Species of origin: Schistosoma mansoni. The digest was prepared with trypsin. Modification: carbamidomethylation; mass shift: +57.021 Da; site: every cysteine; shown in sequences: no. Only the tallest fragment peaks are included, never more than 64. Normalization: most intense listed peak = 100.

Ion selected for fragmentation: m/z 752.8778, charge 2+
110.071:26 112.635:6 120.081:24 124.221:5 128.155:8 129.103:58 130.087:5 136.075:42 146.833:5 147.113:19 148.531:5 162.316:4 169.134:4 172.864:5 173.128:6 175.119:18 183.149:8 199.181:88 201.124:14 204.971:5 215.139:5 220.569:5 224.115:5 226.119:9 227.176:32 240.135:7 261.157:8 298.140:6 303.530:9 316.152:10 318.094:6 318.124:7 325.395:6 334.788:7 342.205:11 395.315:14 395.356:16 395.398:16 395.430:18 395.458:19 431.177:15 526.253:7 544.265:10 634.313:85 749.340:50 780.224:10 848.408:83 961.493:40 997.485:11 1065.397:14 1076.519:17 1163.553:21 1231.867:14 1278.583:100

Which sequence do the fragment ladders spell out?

Charge 2+ and m/z 752.8778 put the neutral mass of the precursor at 1503.741 Da.

The y ions, taken from the C-terminus, build up from water plus a proton (19.018):
y1 175.119: +156.101 = R
y 634.313: +459.194 = an unassigned stretch
y 749.340: +115.027 = D
y 848.408: +99.068 = V
y 961.493: +113.085 = L/I
y 1076.519: +115.026 = D
y 1163.553: +87.034 = S
y 1278.583: +115.030 = D
Going from the last y ion to the whole peptide (MH+): 226.17 = a gap consistent with L/I + L/I

b-ion series, N-terminus onward, starting at 1.007 (a proton):
b2 227.176: +226.169 = a gap consistent with L/I + L/I
b3 342.205: +115.029 = D
b5 544.265: +202.060 = maybe A + M, or D + S; order not shown

Sequence with mass gaps: [gap 226.169]DSDLVD[gap 459.194]R. Leu and Ile weigh the same, so both are written L.

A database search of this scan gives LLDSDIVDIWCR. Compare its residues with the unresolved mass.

226.169 Da is LL, whose residues add up to 226.168.
459.194 Da is IWC(cam), whose residues add up to 459.194.
Calculated mass 1503.739 Da; observed 1503.741 Da.

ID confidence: 0.99
Peak assignments: 175.119 = y1, 634.313 = y4, 749.340 = y5, 848.408 = y6, 961.493 = y7, 1076.519 = y8, 1163.553 = y9, 1278.583 = y10, 227.176 = b2, 342.205 = b3, 544.265 = b5, 318.124 = y2-17, 526.253 = b5-18, 199.181 = a2, 298.140 = internal LDS-18, 316.152 = internal LDS, 318.094 = internal DSD, 431.177 = internal LDSD